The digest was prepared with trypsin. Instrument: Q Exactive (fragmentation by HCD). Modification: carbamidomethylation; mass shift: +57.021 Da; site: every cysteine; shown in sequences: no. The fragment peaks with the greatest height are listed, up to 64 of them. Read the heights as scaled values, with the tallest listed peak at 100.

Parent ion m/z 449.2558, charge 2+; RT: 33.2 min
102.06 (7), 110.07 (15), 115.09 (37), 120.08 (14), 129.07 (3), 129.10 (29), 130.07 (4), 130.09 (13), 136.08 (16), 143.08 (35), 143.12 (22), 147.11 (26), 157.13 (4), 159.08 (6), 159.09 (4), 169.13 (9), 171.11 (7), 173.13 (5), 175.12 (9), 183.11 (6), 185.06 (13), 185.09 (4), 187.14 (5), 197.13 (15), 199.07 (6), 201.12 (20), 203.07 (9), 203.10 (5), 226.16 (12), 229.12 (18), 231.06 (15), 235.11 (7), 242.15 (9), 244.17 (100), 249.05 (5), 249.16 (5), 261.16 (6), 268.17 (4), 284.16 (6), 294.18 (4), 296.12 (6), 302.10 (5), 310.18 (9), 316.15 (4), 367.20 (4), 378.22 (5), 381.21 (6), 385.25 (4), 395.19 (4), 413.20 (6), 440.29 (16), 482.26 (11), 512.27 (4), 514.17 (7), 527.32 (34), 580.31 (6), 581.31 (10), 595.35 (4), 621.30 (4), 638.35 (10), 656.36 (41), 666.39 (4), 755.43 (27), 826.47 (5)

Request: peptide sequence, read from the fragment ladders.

Precursor m/z 449.2558, charge 2+, neutral mass 896.497 Da.

y ladder, read from the C-terminal end, beginning with water plus a proton (19.018):
y1 147.11: +128.09 = K
y2 244.17: +97.06 = P
y4 440.29: +196.12 = a gap that may be P + V (this step gives no order)
y5 527.32: +87.03 = S
y6 656.36: +129.04 = E
y7 755.43: +99.07 = V
y8 826.47: +71.04 = A
Delta mass, final y ion to intact peptide (MH+): 71.03 = A

b ladder from the N-terminus, baseline proton = 1.007:
b2 143.08: +142.07 = possibly A + A
b3 242.15: +99.07 = V

So far the sequence reads AAVES[196.12 Da]PK, with masses in place of the unread parts.

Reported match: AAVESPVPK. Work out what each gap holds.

196.12: PV, 196.121 by calculation
The peptide's calculated mass is 896.497 Da.

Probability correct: 99%
Fragment assignments:
102.06: immonium E
115.09: a2
129.10: y1-H2O
130.09: y1-NH3
143.08: b2
143.12: int(AV-CO)
147.11: y1
169.13: int(PV-CO)
171.11: int(AV)
185.09: int(SP)
197.13: int(PV)
201.12: int(VE-CO)
226.16: y2-H2O
229.12: int(VE)
242.15: b3
244.17: y2
284.16: int(SPV)
294.18: int(PVP)
316.15: int(VES)
378.22: y7^2+
381.21: int(SPVP)
413.20: int(VESP)
440.29: y4
527.32: y5
638.35: y6-H2O
656.36: y6
755.43: y7
826.47: y8